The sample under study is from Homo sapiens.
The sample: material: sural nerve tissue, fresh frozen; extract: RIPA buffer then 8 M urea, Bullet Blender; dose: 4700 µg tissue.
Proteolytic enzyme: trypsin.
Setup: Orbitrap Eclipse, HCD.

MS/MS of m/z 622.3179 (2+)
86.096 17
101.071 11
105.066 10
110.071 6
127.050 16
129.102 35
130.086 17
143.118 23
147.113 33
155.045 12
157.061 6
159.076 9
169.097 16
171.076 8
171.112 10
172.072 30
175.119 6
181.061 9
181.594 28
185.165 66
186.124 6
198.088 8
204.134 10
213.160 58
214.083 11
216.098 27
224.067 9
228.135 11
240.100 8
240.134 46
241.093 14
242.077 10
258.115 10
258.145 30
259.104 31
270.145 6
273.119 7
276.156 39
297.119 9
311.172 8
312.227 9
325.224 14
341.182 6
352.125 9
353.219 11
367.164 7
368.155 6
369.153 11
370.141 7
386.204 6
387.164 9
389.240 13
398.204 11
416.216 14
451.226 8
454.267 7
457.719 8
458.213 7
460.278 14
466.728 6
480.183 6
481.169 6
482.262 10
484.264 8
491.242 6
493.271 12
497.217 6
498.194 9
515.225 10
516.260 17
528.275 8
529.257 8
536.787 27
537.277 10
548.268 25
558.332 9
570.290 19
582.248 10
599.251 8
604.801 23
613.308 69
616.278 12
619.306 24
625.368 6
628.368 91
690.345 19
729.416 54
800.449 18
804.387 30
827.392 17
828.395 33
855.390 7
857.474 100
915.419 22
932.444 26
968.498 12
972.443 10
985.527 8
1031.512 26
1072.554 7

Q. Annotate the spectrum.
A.
147.113: y1
276.156: y2
389.240: y3
460.278: y4
628.368: y6
729.416: y7
800.449: y8
857.474: y9
985.527: y10
493.271: y10(2+)
1072.554: y11
536.787: y11(2+)
172.072: b2
259.104: b3
387.164: b4
515.225: b6
616.278: b7
855.390: b10
968.498: b11
129.102: y1-H2O
130.086: y1-NH3
258.145: y2-H2O
484.264: y10-H2O(2+)
528.275: y11-NH3(2+)
155.045: b2-NH3
241.093: b3-H2O
242.077: b3-NH3
369.153: b4-H2O
370.141: b4-NH3
497.217: b6-H2O
498.194: b6-NH3
599.251: b7-NH3
613.308: precursor-H2O(2+)
169.097: int(PA)
198.088: int(SQ-H2O)
216.098: int(SQ)
240.134: int(PAA)
270.145: int(ATP)
273.119: int(SQG)
341.182: int(ATPA)
353.219: int(PAAI)
482.262: int(PAAIE)
86.096: imm L/I
101.071: imm Q

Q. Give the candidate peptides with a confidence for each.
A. {"GNSQGATPAAIEK": 0.99}